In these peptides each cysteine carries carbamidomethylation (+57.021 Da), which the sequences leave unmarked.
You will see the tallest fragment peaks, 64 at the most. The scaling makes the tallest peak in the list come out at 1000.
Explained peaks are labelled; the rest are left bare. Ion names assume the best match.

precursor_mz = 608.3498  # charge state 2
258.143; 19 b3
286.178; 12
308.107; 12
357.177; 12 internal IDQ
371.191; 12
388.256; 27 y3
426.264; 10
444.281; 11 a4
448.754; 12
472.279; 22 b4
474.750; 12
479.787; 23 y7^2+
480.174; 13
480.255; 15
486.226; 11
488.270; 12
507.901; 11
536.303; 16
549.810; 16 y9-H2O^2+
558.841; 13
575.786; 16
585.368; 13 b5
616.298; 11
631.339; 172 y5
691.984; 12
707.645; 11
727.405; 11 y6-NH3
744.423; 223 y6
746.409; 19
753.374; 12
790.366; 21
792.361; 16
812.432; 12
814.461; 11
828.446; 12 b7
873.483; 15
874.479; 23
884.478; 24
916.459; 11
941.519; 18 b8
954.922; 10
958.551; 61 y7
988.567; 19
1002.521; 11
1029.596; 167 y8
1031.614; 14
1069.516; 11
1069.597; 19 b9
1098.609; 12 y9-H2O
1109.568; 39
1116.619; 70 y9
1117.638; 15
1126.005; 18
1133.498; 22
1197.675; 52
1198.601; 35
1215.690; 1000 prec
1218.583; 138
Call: VSAK(hib)IDQLQK
Match confidence: fairly confident
Mods: hydroxyisobutyrylation on K4; Matched intensity: 72%; Bonds covered: 8 of 9; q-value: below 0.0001; Species: Mus musculus; Observed mass: 1214.685 Da

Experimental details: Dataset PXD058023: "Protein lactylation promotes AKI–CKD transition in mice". Sample source (organism): Mus musculus. Experimental condition: material: kidney. The proteins were cleaved with trypsin. The spectra were recorded on timsTOF Pro. These are deconvoluted peaks, so an ion of higher charge, the precursor included, can appear at its 1+ m/z.